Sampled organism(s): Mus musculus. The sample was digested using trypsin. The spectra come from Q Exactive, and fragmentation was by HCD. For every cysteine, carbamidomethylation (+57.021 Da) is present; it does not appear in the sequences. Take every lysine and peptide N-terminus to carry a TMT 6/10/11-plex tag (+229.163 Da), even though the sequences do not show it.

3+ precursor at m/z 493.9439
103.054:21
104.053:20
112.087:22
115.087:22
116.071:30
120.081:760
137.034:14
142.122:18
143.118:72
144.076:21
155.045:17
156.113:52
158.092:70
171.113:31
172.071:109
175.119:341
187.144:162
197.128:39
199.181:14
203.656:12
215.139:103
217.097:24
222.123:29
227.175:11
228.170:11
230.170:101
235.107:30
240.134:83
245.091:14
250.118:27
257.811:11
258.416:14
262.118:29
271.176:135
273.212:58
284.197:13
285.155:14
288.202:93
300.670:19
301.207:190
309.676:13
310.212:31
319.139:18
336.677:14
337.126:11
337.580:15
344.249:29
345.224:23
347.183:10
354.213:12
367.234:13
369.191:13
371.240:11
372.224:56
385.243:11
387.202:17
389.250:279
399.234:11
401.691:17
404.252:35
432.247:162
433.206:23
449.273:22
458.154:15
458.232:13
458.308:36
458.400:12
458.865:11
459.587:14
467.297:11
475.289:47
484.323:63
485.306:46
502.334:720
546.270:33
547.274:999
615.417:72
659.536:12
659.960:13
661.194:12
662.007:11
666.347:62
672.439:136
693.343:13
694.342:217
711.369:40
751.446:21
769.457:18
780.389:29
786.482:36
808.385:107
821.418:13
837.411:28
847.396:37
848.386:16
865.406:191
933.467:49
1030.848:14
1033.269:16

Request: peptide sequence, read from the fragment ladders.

The precursor ion at m/z 493.9439 carries charge 3+, so its neutral mass is 1478.810 Da.

For the y series, read from the C-terminus and start from water plus a proton (19.018):
y1 175.119: +156.101 = R
y2 288.202: +113.083 = L/I
y3 389.250: +101.048 = T
y4 502.334: +113.084 = L/I
y5 615.417: +113.083 = L/I
y6 672.439: +57.022 = G
y7 786.482: +114.043 = N
Mass difference, last y ion to MH+: 693.34 = unidentified residues

b series (read from the N-terminus; start 1.007, a proton):
b1 301.207: +300.200 = A with the terminal +229.16
b2 432.247: +131.040 = M
b3 547.274: +115.027 = D
b4 694.342: +147.068 = F
b5 808.385: +114.043 = N
b6 865.406: +57.021 = G

Peptide: AMDFNGILTIR | calculated mass: 1478.812 Da. The steps do not tell L from I, so the letters chosen there are not shown by the ladders.

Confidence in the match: 99%
Explained peaks:
m/z 104.053: immonium M
m/z 112.087: immonium R-NH3
m/z 120.081: immonium F
m/z 143.118: internal GI-CO
m/z 144.076: internal NG-CO
m/z 158.092: y1-NH3
m/z 171.113: internal GI
m/z 172.071: internal NG
m/z 175.119: y1
m/z 187.144: internal LT-CO
m/z 197.128: internal LT-H2O
m/z 199.181: internal IL-CO
m/z 215.139: internal LT
m/z 227.175: internal IL
m/z 230.170: tag ion
m/z 262.118: internal FN
m/z 271.176: y2-NH3
m/z 273.212: a1
m/z 284.197: internal GIL
m/z 285.155: internal NGI
m/z 288.202: y2
m/z 301.207: b1
m/z 319.139: internal FNG
m/z 371.240: y3-H2O
m/z 372.224: y3-NH3
m/z 385.243: internal GILT
m/z 389.250: y3
m/z 404.252: a2
m/z 432.247: b2
m/z 484.323: y4-H2O
m/z 485.306: y4-NH3
m/z 502.334: y4
m/z 547.274: b3
m/z 615.417: y5
m/z 666.347: a4
m/z 672.439: y6
m/z 694.342: b4
m/z 769.457: y7-NH3
m/z 780.389: a5
m/z 786.482: y7
m/z 808.385: b5
m/z 837.411: a6
m/z 847.396: b6-H2O
m/z 848.386: b6-NH3
m/z 865.406: b6